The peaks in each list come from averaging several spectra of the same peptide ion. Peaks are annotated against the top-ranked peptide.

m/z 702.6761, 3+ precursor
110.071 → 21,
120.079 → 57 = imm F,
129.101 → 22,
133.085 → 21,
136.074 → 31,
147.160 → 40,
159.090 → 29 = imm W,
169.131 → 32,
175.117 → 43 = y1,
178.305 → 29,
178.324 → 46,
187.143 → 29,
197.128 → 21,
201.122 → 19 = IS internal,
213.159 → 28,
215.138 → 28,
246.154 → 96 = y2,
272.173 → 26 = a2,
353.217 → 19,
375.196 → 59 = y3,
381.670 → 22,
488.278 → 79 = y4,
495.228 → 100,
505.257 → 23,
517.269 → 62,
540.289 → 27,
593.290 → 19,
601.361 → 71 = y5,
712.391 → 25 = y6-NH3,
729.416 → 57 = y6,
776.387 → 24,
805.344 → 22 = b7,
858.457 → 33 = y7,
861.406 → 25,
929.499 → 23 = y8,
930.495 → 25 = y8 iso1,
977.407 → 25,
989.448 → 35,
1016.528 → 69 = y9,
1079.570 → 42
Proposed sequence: WLGDAFDN[Deamidated]GISAEQLIEAR (prob. 99%)
PTMs: deamidation on N8
Molecular formula: C93H140N24O32
Monoisotopic mass: 2105.0065 Da
Intensity explained: 49%
Bonds covered: 10 of 18
Taxon: Escherichia coli
Stretches of unproven order: W1-D7, N8-I10

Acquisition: Source species: Escherichia coli. The technique used to fragment the peptides was HCD.